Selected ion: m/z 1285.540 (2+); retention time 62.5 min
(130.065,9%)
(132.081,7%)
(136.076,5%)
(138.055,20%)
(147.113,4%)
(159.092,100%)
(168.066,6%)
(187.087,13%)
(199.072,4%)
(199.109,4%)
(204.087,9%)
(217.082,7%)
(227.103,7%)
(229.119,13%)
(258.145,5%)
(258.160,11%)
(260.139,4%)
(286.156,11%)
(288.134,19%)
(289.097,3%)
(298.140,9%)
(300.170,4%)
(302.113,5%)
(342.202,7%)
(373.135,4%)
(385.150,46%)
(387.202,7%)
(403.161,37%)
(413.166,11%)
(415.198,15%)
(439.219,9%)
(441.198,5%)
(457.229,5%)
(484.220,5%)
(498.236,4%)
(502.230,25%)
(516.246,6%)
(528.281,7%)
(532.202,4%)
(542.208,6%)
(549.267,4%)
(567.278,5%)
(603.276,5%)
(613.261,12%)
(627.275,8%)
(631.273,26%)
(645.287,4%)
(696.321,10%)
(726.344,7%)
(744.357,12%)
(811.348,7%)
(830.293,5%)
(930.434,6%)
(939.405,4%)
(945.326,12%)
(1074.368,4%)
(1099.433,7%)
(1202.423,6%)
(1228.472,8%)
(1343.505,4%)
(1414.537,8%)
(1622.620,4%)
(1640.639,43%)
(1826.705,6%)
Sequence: DTWVELWPEADEC(cam)QDEQYEK
Estimated confidence: 99%
Theoretical neutral mass: 2569.0591 Da
Share of listed intensity explained: 82%
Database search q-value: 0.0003
Protein match: Complement C3 (C3, F7BTW7)
Protein positions: 1624-1643
Taxon: Equus caballus
Order not shown by the fragments: D1-T2, P8-E9, Y18-E19
Explained peaks:
(130.065,9%) [n/a]
(132.081,7%) [n/a]
(136.076,5%) [Imm-Y]
(138.055,20%) [n/a]
(147.113,4%) [y1]
(159.092,100%) [Imm-W]
(168.066,6%) [n/a]
(187.087,13%) [n/a]
(199.072,4%) [b2-H2O]
(199.109,4%) [int PE-CO]
(204.087,9%) [n/a]
(217.082,7%) [b2]
(227.103,7%) [int PE]
(229.119,13%) [int VE]
(258.145,5%) [y2-H2O]
(258.160,11%) [int WV-CO]
(260.139,4%) [int TW-CO]
(286.156,11%) [int WV]
(288.134,19%) [int TW]
(289.097,3%) [int C(cam)Q]
(298.140,9%) [int PEA]
(300.170,4%) [int LW]
(302.113,5%) [n/a]
(342.202,7%) [int VEL]
(373.135,4%) [int QDE]
(385.150,46%) [b3-H2O]
(387.202,7%) [int TWV]
(403.161,37%) [b3]
(413.166,11%) [int PEAD]
(415.198,15%) [int WVE]
(439.219,9%) [y3]
(441.198,5%) [n/a]
(457.229,5%) [n/a]
(484.220,5%) [b4-H2O]
(498.236,4%) [n/a]
(502.230,25%) [b4]
(516.246,6%) [int TWVE]
(528.281,7%) [int WVEL]
(532.202,4%) [n/a]
(542.208,6%) [int PEADE]
(549.267,4%) [y4-H2O]
(567.278,5%) [y4]
(603.276,5%) [a5]
(613.261,12%) [b5-H2O]
(627.275,8%) [n/a]
(631.273,26%) [b5]
(645.287,4%) [n/a]
(696.321,10%) [y5]
(726.344,7%) [b6-H2O]
(744.357,12%) [b6]
(811.348,7%) [y6]
(830.293,5%) [n/a]
(930.434,6%) [b7]
(939.405,4%) [y7]
(945.326,12%) [n/a]
(1074.368,4%) [n/a]
(1099.433,7%) [y8]
(1202.423,6%) [n/a]
(1228.472,8%) [y9]
(1343.505,4%) [y10]
(1414.537,8%) [y11]
(1622.620,4%) [y13-H2O]
(1640.639,43%) [y13]
(1826.705,6%) [y14]

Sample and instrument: Material from Equus caballus was analysed. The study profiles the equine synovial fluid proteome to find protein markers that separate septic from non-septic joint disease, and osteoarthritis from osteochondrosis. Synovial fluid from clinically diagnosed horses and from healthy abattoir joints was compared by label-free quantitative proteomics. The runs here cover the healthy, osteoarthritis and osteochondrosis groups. Experimental condition: material: synovial fluid; health: healthy; collection: post mortem, abattoir; extract: ProteoMiner low-abundance protein enrichment, on-bead tryptic digest. Proteolysis: trypsin. The data come from Q Exactive.